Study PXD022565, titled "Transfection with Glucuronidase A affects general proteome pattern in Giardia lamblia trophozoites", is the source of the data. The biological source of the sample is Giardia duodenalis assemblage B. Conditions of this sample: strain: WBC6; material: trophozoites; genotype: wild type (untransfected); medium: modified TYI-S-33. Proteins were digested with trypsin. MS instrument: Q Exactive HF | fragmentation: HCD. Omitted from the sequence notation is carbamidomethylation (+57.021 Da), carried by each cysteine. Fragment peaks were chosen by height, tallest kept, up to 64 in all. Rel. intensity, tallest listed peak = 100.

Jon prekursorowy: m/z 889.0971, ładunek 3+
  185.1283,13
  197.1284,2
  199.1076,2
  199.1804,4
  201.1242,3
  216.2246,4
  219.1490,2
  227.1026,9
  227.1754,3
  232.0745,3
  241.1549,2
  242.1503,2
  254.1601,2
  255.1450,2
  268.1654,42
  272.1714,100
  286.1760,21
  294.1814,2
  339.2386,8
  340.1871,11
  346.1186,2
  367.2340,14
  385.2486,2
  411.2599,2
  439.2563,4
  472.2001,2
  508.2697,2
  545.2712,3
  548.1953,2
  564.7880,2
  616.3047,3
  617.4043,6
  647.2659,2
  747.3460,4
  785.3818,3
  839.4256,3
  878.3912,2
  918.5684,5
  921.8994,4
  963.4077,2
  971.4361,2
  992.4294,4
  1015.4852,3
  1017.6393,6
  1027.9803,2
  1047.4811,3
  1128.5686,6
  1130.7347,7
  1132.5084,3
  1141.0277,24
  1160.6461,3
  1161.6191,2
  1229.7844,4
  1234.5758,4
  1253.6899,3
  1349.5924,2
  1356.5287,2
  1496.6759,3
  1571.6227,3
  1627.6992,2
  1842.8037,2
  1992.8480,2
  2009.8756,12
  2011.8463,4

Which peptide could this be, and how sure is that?
ALTVPELVSQMFDNKNMMAASDPR, 99%

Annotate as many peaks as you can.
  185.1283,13 [b2]
  197.1284,2 [int(VP)]
  199.1076,2 [int(PE-CO)]
  199.1804,4 [?]
  201.1242,3 [int(TV)]
  216.2246,4 [?]
  219.1490,2 [?]
  227.1026,9 [int(PE)]
  227.1754,3 [?]
  232.0745,3 [?]
  241.1549,2 [?]
  242.1503,2 [?]
  254.1601,2 [y2-H2O]
  255.1450,2 [y2-NH3]
  268.1654,42 [b3-H2O]
  272.1714,100 [y2]
  286.1760,21 [b3]
  294.1814,2 [?]
  339.2386,8 [?]
  340.1871,11 [int(PEL)]
  346.1186,2 [?]
  367.2340,14 [b4-H2O]
  385.2486,2 [b4]
  411.2599,2 [int(LTVP)]
  439.2563,4 [int(VPEL)]
  472.2001,2 [?]
  508.2697,2 [?]
  545.2712,3 [y5]
  548.1953,2 [?]
  564.7880,2 [?]
  616.3047,3 [y6]
  617.4043,6 [?]
  647.2659,2 [?]
  747.3460,4 [y7]
  785.3818,3 [?]
  839.4256,3 [?]
  878.3912,2 [y8]
  918.5684,5 [?]
  921.8994,4 [y16 2+]
  963.4077,2 [?]
  971.4361,2 [y17 2+]
  992.4294,4 [y9]
  1015.4852,3 [?]
  1017.6393,6 [?]
  1027.9803,2 [y18 2+]
  1047.4811,3 [?]
  1128.5686,6 [?]
  1130.7347,7 [?]
  1132.5084,3 [y20-NH3 2+]
  1141.0277,24 [y20 2+]
  1160.6461,3 [?]
  1161.6191,2 [?]
  1229.7844,4 [?]
  1234.5758,4 [y11]
  1253.6899,3 [?]
  1349.5924,2 [y12]
  1356.5287,2 [?]
  1496.6759,3 [y13]
  1571.6227,3 [?]
  1627.6992,2 [y14]
  1842.8037,2 [y16]
  1992.8480,2 [?]
  2009.8756,12 [?]
  2011.8463,4 [?]

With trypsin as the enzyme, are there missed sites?
The peptide has 1, after K15.

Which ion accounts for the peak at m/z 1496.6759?
At m/z 1496.6759: y13, corresponding to the last 13 residues (FDNKNMMAASDPR), charge 1+.

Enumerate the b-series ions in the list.
b2, b3 and b4.